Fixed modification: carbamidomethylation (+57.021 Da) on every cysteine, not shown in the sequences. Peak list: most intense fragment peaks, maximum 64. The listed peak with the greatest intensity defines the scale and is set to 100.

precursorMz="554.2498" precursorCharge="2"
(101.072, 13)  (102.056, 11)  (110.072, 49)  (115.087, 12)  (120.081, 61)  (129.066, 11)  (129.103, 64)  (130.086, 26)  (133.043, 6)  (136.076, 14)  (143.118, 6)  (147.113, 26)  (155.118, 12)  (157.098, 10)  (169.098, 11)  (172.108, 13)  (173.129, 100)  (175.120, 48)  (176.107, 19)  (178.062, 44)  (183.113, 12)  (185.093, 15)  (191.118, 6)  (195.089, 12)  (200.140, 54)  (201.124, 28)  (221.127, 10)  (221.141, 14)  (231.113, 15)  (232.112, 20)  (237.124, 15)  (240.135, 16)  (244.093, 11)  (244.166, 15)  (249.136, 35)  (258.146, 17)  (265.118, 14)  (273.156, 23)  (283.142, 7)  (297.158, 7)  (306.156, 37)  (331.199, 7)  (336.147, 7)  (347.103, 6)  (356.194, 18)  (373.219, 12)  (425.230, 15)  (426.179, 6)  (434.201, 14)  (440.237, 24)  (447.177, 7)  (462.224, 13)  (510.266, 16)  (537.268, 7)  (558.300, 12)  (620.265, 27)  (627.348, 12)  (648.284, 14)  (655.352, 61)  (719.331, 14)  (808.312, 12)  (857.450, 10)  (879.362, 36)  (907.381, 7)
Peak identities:
* 147.113 = y1+ +K
* 462.224 = y4+ +ADE
* 648.284 = y6+ +AD
* 808.312 = y7+ +C
* 907.381 = y8+ +V
* 201.124 = b2+ +SI
* 129.103 = y1-H2O+
* 130.086 = y1-NH3+
* 258.146 = y2-H2O+
* 183.113 = b2-H2O+
* 173.129 = a2+
* 102.056 = imm(E)
* 133.043 = imm(C(cam))
Interpretation: SIVCADADEK
Conf.: 85%
Close rivals: another sequence or form 15%
PTMs: only the fixed ones
Calculated monoisotopic mass: 1106.4914 Da
Precursor error: -5.7 ppm
Explained intensity: 26%
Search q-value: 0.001
Taxon: Neurospora crassa
Residues whose order the peaks leave open: S1-I2, A5-D6, A7-E9

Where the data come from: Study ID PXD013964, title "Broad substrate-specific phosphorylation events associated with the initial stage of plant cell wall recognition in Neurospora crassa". The sample is from Neurospora crassa. Sample details: strain: FGSC 2489; genotype: wild type; medium: Vogel's salts, pre-grown on 2% sucrose; treatment: cellobiose; dose: 0.5%; time: 2 minute. Enzyme: trypsin. Spectra were acquired on Q Exactive.